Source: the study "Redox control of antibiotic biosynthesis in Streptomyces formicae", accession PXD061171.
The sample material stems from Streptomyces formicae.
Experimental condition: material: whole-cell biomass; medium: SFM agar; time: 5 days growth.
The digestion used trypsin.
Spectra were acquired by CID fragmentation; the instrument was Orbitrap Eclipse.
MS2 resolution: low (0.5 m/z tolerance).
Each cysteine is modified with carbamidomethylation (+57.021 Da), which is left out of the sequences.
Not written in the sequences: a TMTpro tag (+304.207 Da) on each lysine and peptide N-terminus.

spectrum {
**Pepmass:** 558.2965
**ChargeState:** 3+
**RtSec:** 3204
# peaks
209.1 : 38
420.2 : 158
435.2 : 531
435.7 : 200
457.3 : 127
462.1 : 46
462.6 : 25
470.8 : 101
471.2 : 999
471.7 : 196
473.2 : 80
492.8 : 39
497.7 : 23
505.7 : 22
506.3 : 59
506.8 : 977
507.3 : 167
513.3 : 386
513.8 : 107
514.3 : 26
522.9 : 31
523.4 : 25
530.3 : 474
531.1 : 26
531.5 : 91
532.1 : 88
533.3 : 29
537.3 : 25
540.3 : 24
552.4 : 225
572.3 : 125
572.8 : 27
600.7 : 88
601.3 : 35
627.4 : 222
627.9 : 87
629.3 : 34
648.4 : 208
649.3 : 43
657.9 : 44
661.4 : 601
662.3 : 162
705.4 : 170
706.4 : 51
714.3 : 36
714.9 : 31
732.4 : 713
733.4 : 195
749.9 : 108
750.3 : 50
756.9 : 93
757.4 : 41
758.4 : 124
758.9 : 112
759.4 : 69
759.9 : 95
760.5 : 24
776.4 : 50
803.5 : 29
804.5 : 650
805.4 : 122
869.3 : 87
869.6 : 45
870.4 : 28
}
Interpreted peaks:
420.2: b1
435.2: y9 2+
471.2: b6 2+
473.2: y5
506.8: b7 2+
513.3: y11 2+
530.3: y6
552.4: precursor-H2O 3+
572.3: b8 2+
600.7: b9 2+
627.4: y13 2+
629.3: b10 2+
648.4: b3
649.3: b3 isotope
657.9: b11 2+
661.4: y7
662.3: y7 isotope
705.4: b4
706.4: b4 isotope
732.4: y8
733.4: y8 isotope
749.9: b13 2+
776.4: a5
804.5: b5
805.4: b5 isotope
Peptide call: DVEGVHAMGGGLAR
How sure: almost certain
Not ruled out: -
PTMs: only the fixed ones
Chemical formula: C64[13C]7H118N20[15N]2O22S
Error: -0.6 ppm
Share of listed intensity explained: 75%
Cleavages seen: 11 of 13
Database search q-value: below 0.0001
Protein's organism: Streptomyces formicae
Order not shown by the fragments: V2-E3, L12-A13